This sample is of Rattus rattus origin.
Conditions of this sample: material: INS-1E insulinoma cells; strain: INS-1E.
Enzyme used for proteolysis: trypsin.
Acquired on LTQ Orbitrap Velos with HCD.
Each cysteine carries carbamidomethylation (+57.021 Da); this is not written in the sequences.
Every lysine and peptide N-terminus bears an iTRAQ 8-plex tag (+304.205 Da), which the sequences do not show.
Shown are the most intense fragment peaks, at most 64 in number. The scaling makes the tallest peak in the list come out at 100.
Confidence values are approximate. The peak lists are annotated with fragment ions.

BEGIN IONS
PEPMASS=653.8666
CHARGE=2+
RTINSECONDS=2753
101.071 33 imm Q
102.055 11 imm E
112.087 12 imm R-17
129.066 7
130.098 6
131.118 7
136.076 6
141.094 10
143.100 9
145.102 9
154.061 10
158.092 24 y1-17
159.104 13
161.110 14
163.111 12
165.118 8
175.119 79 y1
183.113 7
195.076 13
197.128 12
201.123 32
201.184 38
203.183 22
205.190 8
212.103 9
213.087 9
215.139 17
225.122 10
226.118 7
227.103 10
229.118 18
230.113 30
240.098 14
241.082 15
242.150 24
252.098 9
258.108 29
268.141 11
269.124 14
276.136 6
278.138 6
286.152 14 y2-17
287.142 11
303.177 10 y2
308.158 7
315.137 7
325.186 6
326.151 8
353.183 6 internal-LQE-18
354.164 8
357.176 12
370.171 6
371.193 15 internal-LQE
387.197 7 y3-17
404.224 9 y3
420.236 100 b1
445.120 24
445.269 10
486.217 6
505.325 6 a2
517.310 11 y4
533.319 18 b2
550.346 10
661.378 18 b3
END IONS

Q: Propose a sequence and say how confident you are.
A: {"DLQEITQR": 0.99}

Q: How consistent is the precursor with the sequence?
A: Since the calculated m/z is 653.8670, the error works out to -0.7 ppm.

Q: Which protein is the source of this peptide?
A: DOP1 leucine zipper like protein B (Dop1b, A0ABK0LFK5, Rattus norvegicus), residues 1836 to 1843.

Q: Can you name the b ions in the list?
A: b1, b2 and b3.